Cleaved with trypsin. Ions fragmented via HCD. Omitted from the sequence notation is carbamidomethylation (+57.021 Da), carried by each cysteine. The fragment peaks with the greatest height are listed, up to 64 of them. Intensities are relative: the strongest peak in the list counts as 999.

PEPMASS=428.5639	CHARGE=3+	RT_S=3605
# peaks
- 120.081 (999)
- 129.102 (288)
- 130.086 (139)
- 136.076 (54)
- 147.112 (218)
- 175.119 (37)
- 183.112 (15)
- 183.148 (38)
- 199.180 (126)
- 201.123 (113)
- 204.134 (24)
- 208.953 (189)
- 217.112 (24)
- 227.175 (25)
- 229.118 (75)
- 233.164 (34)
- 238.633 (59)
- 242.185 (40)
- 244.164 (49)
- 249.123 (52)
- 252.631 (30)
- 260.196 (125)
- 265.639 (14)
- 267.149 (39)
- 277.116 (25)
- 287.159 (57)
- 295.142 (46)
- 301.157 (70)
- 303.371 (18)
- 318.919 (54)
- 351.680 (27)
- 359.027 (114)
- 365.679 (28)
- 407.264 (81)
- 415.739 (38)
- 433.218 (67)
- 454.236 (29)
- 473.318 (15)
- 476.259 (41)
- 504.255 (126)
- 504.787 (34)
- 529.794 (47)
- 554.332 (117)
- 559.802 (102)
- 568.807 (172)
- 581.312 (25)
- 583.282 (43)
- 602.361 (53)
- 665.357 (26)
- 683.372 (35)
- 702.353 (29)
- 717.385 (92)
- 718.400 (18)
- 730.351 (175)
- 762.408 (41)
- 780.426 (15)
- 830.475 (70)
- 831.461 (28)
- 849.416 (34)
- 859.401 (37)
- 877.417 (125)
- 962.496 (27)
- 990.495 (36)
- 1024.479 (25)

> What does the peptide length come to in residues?
Residues: 10.

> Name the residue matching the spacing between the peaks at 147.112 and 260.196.
The residue matching the gap of 113.084 is leucine or isoleucine (L/I), residue mass 113.084.

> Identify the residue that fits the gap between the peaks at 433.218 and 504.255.
The peaks are 71.037 apart, matching alanine (A) with residue mass 71.037.

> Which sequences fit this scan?
FERAPEFFLK [0.99]

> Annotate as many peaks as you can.
147.112 [y1], 260.196 [y2], 407.264 [y3], 204.134 [y3++], 554.332 [y4], 683.372 [y5], 780.426 [y6], 568.807 [y9++], 277.116 [b2], 433.218 [b3], 217.112 [b3++], 504.255 [b4], 252.631 [b4++], 301.157 [b5++], 730.351 [b6], 365.679 [b6++], 877.417 [b7], 1024.479 [b8], 129.102 [y1-H2O], 130.086 [y1-NH3], 242.185 [y2-H2O], 665.357 [y5-H2O], 762.408 [y6-H2O], 559.802 [y9-H2O++], 859.401 [b7-H2O], 249.123 [a2], 476.259 [a4], 702.353 [a6], 267.149 [internal-FF-CO], 295.142 [internal-FF], 454.236 [internal-ERAP], 120.081 [immonium F]